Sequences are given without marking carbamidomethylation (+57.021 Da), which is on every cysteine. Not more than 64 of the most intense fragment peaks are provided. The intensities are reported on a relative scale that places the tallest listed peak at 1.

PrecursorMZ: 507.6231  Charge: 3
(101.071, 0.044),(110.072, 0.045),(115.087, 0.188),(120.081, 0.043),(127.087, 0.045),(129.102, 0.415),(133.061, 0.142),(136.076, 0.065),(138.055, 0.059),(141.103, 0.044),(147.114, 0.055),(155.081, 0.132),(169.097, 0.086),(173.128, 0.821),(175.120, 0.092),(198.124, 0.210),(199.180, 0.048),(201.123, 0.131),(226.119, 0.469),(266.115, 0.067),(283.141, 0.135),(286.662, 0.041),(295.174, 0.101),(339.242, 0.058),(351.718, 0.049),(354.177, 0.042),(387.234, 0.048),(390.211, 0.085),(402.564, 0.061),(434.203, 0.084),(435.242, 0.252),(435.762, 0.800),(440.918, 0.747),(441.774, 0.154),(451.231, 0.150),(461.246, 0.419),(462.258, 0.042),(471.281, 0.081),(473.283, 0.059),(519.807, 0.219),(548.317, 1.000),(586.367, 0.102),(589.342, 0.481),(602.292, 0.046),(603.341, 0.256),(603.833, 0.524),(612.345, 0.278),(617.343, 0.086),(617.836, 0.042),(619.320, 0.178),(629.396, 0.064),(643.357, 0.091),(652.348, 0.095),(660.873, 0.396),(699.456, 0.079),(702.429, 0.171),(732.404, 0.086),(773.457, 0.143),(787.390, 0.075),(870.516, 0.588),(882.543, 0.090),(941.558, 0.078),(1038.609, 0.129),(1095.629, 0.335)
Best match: SLPQGPAPAIKANTR
Chance of being right: 99%
Lower-ranked matches: none
PTMs: none
Elemental formula: C66H113N21O20
Error: +0.3 ppm
Bond coverage: 12 of 14
Protein match: ATP synthase subunit f, mitochondrial (ATP17, Q06405)
Location: 39-53
Species: Saccharomyces cerevisiae
Precursor neutral mass: 1519.847 Da
Order taken from the database: S1-L2, N13-T14
What each peak is: 101.071 immonium Q; 127.087 GP-CO internal; 141.103 PA-CO internal; 155.081 GP internal; 169.097 PA internal; 173.128 a2; 175.120 y1; 198.124 PQ-CO internal; 201.123 b2; 226.119 PQ internal; 283.141 PQG internal; 286.662 y5-NH3++; 295.174 y5++; 351.718 y6++; 354.177 QGPA internal; 387.234 y7++; 390.211 y3; 435.762 y8++; 440.918 y13+++; 451.231 PQGPA internal; 461.246 y4; 471.281 y9++; 519.807 y10++; 548.317 y11++; 589.342 y5; 603.341 y12-H2O++; 603.833 y12-NH3++; 612.345 y12++; 660.873 y13++; 702.429 y6; 773.457 y7; 870.516 y8; 941.558 y9; 1038.609 y10; 1095.629 y11

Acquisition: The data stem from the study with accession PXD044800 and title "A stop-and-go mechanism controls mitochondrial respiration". Sample: Saccharomyces cerevisiae. The sample: material: mitochondria. For digestion, trypsin was used. Mass spectrometer: Orbitrap Exploris 480.